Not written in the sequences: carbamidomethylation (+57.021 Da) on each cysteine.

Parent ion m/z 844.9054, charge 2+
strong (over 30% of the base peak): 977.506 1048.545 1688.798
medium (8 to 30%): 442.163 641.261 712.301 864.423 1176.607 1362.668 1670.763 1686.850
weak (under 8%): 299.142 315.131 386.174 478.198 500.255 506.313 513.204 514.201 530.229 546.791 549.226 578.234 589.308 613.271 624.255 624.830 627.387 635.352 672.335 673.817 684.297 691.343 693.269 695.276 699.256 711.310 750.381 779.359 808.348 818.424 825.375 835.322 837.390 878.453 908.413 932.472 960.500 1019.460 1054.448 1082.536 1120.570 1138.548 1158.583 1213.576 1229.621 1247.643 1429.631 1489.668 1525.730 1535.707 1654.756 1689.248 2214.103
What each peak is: 506.313 y(4), 635.352 y(5), 750.381 y(6), 864.423 y(7), 977.506 y(8), 1048.545 y(9), 1176.607 y(10), 1247.643 y(11), 1362.668 y(12), 1525.730 y(13), 442.163 b(3), 513.204 b(4), 641.261 b(5), 712.301 b(6), 825.375 b(7), 1054.448 b(9), 1158.583 y(10)-H2O, 1229.621 y(11)-H2O, 695.276 b(6)-NH3, 808.348 b(7)-NH3, 299.142 a(2), 684.297 a(6), 1688.798 prec, 315.131 internal-DAQ, 478.198 internal-YDAQ
Proposed peptide: YYDAQALNDEFIAR [99%]
Chemical formula: C76H109N19O25
Theoretical neutral mass: 1687.7842 Da
Intensity explained: 77%
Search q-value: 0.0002
Measured neutral mass: 1687.796 Da
Residues whose order the peaks leave open: F11-R14

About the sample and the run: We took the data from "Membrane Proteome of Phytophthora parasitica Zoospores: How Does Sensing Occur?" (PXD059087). The sample comes from Phytophthora nicotianae. The study asks which membrane proteins of Phytophthora parasitica zoospores could mediate environmental sensing, and whether they are polarized between flagella and cell body. Flagella and cell bodies were separated by vortexing, enriched for membrane proteins, gel-fractionated into bands and analysed by label-free LC-MS/MS in four biological replicates per fraction. The sample: material: zoospore flagella membrane fraction; time: zoospore stage; medium: V8 liquid medium, then 2% water agar for 7 days, zoospores released in water; extract: membrane-enriched (Mem-PER), SDS-PAGE gel band in-gel tryptic digest. Proteins were digested with trypsin. Recorded on timsTOF Pro.